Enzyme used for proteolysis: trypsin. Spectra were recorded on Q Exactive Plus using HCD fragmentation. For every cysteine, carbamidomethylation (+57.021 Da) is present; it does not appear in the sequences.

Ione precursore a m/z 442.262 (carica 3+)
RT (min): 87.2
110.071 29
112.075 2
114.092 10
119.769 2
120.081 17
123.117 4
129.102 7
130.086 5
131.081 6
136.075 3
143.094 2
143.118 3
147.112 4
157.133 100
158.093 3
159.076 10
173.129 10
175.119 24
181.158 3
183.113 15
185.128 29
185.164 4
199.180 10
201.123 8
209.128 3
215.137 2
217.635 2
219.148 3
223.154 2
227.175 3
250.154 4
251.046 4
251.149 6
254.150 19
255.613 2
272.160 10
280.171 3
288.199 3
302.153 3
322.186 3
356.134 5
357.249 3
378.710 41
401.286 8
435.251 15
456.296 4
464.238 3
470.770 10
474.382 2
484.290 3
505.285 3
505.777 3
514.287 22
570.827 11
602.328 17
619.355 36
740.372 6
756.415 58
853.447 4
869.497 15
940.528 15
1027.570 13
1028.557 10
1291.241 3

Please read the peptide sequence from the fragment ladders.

Precursor neutral mass is 1323.764 Da (m/z 442.262, charge state 3+).

Stepping through the y ions from the C-terminus, beginning from water plus a proton (19.018):
y1 175.119: +156.101 = R
y2 288.199: +113.080 = L/I
y3 401.286: +113.087 = L/I
y 619.355: +218.069 = a gap that could be A + M(+15.99), or M + S
y 756.415: +137.060 = H
y 869.497: +113.082 = L/I
y 940.528: +71.031 = A
y 1027.570: +87.042 = S
Intact peptide (MH+) less the final y ion: 297.20 = residues left unassigned

Putting the steps together: <gap 297.20>SALH<gap 218.069>LLR. This is not a full sequence. I and L are not distinguished.

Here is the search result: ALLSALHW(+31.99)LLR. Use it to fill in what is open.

- ALL: calculated 297.205, observed 297.20
- W(+31.99): calculated 218.069, observed 218.069
Peptide mass: 1323.766 Da (calculated).

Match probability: 90%
Explained peaks: 110.07: H immonium, 131.08: internal SA-CO, 157.13: a2, 158.09: y1-NH3, 159.08: internal SA, 173.13: internal LS-CO, 175.12: y1, 183.11: internal LS-H2O, 185.13: b2, 199.18: internal LL-CO, 201.12: internal LS, 223.15: internal LH-CO, 227.18: internal LL, 251.15: internal LH, 254.15: internal LSA-H2O, 272.16: internal LSA, 288.20: y2, 322.19: internal ALH, 356.13: internal HW(+31.99), 378.71: y5^2, 401.29: y3, 435.25: y6^2, 470.77: y7^2, 505.29: y8-H2O^2, 505.78: y8-NH3^2, 514.29: y8^2, 570.83: y9^2, 602.33: y4-NH3, 619.36: y4, 756.42: y5, 869.50: y6, 940.53: y7, 1027.57: y8